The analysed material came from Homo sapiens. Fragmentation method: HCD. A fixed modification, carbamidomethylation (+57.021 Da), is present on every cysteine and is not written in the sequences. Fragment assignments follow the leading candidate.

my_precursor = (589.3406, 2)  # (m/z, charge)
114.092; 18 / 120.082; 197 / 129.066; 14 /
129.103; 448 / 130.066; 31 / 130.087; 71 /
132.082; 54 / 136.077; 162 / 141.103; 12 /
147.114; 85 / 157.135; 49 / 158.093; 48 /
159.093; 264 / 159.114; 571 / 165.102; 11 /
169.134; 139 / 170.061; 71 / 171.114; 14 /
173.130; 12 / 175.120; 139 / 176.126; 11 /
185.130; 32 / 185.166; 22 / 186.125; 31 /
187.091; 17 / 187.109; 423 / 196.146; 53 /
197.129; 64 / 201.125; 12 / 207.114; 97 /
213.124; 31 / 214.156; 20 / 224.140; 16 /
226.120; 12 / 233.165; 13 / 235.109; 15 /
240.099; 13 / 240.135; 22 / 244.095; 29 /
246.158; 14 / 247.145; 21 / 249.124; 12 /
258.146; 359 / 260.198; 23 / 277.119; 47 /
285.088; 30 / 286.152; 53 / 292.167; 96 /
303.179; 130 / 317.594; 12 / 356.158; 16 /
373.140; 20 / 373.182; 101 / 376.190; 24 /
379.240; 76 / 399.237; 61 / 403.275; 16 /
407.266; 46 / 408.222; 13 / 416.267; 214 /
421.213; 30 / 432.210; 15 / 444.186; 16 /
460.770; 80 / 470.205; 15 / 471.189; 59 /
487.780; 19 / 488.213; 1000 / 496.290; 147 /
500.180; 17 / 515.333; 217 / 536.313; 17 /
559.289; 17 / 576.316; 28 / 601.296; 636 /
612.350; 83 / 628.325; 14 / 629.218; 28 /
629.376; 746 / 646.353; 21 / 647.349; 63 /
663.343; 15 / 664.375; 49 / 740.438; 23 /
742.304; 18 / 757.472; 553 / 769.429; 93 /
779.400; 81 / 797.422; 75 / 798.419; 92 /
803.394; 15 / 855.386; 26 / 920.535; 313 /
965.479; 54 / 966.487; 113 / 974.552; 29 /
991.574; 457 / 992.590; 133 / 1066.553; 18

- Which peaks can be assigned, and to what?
  y1 +R 175.120
y2 +A 246.158
y3 +G 303.179
y4 +I 416.267
y5 +V 515.333
y6 +N 629.376
y7 +K 757.472
y7 2+ 379.240
y8 +Y 920.535
y8 2+ 460.770
y9 +A 991.574
y9 2+ 496.290
b2 +SV 187.109
b3 +A 258.146
b4 +Y 421.213
b6 +KN 663.343
y1-NH3 158.093
y3-NH3 286.152
y4-NH3 399.237
y6-NH3 612.350
y7-NH3 740.438
y9-NH3 974.552
y9-NH3 2+ 487.780
b3-H2O 240.135
a2 159.114
internal GA 129.066
internal VA 171.114
internal AY-CO 207.114
internal AY 235.109
internal YK 292.167
immonium Y 136.077

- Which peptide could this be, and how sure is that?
  SVAYKNVIGAR - very strong

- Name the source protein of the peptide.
  14-3-3 protein epsilon (YWHAE, P62258), residues 46 to 56.

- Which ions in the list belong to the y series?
  y1, y2, y3, y4, y5, y6, y7, y8 and y9.

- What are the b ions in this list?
  b2, b3, b4 and b6.

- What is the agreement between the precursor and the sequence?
  Taking 589.3380 as the calculated m/z, the error equals +4.4 ppm.